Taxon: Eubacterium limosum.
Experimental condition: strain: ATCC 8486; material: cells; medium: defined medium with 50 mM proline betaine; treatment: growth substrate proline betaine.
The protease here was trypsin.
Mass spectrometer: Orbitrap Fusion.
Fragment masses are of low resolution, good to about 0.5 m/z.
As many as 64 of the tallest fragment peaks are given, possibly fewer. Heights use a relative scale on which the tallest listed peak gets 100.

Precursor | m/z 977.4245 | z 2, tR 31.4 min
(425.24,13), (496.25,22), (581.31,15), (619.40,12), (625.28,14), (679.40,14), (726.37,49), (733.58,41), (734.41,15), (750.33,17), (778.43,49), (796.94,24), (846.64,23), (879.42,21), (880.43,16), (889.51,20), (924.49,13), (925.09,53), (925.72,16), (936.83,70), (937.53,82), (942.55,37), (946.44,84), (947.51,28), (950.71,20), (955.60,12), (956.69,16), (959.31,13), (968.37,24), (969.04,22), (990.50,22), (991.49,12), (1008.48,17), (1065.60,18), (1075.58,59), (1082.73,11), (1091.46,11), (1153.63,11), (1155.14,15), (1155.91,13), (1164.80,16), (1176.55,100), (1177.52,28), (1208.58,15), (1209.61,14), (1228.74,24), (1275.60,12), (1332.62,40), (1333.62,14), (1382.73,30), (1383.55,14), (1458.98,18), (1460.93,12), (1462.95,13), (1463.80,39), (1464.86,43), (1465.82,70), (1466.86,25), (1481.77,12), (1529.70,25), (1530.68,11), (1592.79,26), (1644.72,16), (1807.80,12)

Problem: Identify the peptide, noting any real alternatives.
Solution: DFVEMGVTEGYTEADYK
P(correct): 99%
Other candidates: nothing close

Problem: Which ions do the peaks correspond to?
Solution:
425.24  y3
496.25  y4
625.28  y5
726.37  y6
889.51  y7
946.44  y8
1075.58  y9
1176.55  y10
1275.60  y11
1332.62  y12
1463.80  y13
1592.79  y14
796.94  y14^2
846.64  y15^2
679.40  b6
778.43  b7
879.42  b8
1008.48  b9
1065.60  b10
1529.70  b14
1644.72  b15
1807.80  b16
990.50  b9-H2O
750.33  a7
968.37  precursor-H2O^2
947.51  y8 13C
991.49  b9-H2O 13C
1177.52  y10 13C
1333.62  y12 13C
1464.86  y13 13C
1530.68  b14 13C